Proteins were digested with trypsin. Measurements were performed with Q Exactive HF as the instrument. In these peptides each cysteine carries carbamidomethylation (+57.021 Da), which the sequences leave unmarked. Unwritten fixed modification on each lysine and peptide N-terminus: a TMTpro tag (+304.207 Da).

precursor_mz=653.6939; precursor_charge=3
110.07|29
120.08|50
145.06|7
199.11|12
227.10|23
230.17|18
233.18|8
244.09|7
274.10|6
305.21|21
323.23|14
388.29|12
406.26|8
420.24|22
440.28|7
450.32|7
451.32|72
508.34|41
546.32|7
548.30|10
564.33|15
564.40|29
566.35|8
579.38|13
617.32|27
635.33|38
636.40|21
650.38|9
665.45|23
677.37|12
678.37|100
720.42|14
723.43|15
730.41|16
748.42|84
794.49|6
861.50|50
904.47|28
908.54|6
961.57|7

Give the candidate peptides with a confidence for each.
TGTNPEFNETLK [99%]

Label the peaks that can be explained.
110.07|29 [none]
120.08|50 [imm F]
145.06|7 [none]
199.11|12 [none]
227.10|23 [none]
230.17|18 [none]
233.18|8 [none]
244.09|7 [none]
274.10|6 [none]
305.21|21 [intact tag]
323.23|14 [none]
388.29|12 [none]
406.26|8 [b(1)]
420.24|22 [none]
440.28|7 [none]
450.32|7 [none]
451.32|72 [y(1)]
508.34|41 [none]
546.32|7 [b(3)-H2O]
548.30|10 [none]
564.33|15 [b(3)]
564.40|29 [y(2)]
566.35|8 [none]
579.38|13 [none]
617.32|27 [none]
635.33|38 [none]
636.40|21 [none]
650.38|9 [a(4)]
665.45|23 [y(3)]
677.37|12 [none]
678.37|100 [b(4)]
720.42|14 [none]
723.43|15 [none]
730.41|16 [none]
748.42|84 [none]
794.49|6 [y(4)]
861.50|50 [none]
904.47|28 [b(6)]
908.54|6 [y(5)]
961.57|7 [none]

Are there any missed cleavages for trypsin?
Zero.

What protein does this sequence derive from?
Synaptotagmin-like protein 5 (Sytl5, Q812E4), residues 490 to 501.